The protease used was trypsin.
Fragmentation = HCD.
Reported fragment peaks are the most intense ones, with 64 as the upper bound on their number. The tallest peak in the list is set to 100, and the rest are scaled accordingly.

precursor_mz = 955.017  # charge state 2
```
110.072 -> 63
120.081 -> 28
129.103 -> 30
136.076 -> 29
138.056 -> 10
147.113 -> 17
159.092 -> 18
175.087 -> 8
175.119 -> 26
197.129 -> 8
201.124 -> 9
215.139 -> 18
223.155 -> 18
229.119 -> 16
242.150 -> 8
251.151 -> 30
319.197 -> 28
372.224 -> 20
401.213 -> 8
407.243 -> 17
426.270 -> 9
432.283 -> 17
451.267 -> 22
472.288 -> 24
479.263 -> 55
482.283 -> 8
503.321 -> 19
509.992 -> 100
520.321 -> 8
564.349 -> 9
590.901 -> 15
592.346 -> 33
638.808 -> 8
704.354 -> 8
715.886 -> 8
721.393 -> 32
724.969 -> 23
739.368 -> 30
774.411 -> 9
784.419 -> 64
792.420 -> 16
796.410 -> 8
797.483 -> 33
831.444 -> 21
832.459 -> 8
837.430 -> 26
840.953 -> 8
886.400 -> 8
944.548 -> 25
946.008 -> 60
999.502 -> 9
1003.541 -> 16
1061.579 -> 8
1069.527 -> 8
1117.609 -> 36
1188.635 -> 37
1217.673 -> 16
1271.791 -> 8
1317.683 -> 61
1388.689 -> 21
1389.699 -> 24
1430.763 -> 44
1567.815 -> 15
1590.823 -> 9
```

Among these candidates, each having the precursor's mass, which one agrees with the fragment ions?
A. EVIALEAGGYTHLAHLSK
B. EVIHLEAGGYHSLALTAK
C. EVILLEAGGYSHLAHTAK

EVIHLEAGGYHSLALTAK, candidate B. Matched b and y ions stand at 5 for A, 21 for B and 7 for C.

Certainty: near certain
What each peak is: {"H immonium": 110.072, "y1-H2O": 129.103, "Y immonium": 136.076, "y1": 147.113, "int. LT-H2O": 197.129, "a2": 201.124, "int. LT": 215.139, "int. IH-CO": 223.155, "b2": 229.119, "int. IH": 251.151, "y3": 319.197, "y4": 432.283, "a4": 451.267, "b4": 479.263, "y5": 503.321, "a5": 564.349, "b5": 592.346, "y14 2+": 715.886, "b6": 721.393, "b14 2+": 739.368, "b7-H2O": 774.411, "y15 2+": 784.419, "b7": 792.420, "b8-H2O": 831.444, "y16-NH3 2+": 832.459, "b16-H2O 2+": 837.430, "y16 2+": 840.953, "parent-H2O 2+": 946.008, "y9": 1003.541, "b10": 1069.527, "y11": 1117.609, "y12": 1188.635, "y13": 1317.683, "b13-H2O": 1388.689, "b13-H2O 13C": 1389.699, "y14": 1430.763, "y15": 1567.815, "b15": 1590.823}